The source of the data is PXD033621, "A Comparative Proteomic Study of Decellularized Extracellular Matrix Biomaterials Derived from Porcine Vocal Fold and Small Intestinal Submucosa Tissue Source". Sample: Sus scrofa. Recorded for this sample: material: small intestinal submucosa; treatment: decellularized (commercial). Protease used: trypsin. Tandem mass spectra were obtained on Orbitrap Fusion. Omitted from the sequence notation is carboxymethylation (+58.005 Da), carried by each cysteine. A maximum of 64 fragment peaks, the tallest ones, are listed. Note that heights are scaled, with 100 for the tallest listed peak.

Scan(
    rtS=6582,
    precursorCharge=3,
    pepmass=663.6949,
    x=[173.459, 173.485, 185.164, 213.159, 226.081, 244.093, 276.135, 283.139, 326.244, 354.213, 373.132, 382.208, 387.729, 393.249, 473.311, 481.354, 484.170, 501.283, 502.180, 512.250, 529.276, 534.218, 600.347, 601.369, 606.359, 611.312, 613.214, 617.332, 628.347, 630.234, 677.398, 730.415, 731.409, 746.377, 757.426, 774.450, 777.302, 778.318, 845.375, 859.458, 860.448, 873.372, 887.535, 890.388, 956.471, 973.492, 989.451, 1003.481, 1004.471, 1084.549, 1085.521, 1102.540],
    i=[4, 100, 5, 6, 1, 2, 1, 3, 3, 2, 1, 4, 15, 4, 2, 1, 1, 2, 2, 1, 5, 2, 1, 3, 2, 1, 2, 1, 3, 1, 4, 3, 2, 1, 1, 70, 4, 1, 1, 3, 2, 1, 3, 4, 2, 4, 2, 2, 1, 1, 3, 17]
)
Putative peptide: VLIFQEENEIPANVFVK [high, 99%]
Mods: none
Monoisotopic mass: 1988.0619 Da
Cleavages seen: 12 of 16
Residues the ladder does not order: V1-L2, N13-V14, F15-K17
Peak identities: 393.25: y3; 606.36: y5; 677.40: y6; 774.45: y7; 387.73: y7(2+); 887.54: y8; 213.16: b2; 326.24: b3; 473.31: b4; 601.37: b5; 730.42: b6; 859.46: b7; 973.49: b8; 1102.54: b9; 757.43: y7-NH3; 956.47: b8-NH3; 1085.52: b9-NH3; 185.16: a2; 226.08: internal EN-H2O; 244.09: internal EN; 276.14: internal FQ; 283.14: internal PAN; 373.13: internal EEN; 382.21: internal PANV; 502.18: internal EENE; 529.28: internal PANVF; 534.22: internal FQEE; 628.35: internal PANVFV